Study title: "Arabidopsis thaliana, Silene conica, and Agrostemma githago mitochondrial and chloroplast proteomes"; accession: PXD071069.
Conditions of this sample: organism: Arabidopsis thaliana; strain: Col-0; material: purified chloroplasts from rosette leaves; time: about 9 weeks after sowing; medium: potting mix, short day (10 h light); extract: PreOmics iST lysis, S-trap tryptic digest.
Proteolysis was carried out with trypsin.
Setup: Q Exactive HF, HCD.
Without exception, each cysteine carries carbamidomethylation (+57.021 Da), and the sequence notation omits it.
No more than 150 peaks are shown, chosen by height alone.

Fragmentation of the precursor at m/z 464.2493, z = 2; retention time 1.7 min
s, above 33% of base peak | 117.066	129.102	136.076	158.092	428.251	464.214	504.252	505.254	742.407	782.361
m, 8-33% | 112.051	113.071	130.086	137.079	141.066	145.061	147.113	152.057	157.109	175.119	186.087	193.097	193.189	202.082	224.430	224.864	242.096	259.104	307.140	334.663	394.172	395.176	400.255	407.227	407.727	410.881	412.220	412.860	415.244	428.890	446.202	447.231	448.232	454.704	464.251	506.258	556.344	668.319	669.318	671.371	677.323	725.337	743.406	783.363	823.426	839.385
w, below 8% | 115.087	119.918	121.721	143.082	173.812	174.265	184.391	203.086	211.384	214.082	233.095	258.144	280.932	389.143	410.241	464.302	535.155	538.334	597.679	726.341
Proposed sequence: NAADKPPSK 99%
Calculated mass: 926.4821 Da; Precursor error: +2.0 ppm; Share of listed intensity explained: 26%; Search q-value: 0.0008; Observed mass: 926.484 Da; Order taken from the database: P6-S8
Peaks accounted for: y1-H2O 129.10; y1-NH3 130.09; y1 147.11; a2 158.09; b2 186.09; y8²⁺ 407.23; y8²⁺ M+1 407.73; y4-H2O 410.24; int ADKP 412.22; y4 428.25; precursor²⁺ 464.25; y5-H2O 538.33; y5 556.34; y6 671.37; b7-NH3 677.32; y7 742.41; y7 M+1 743.41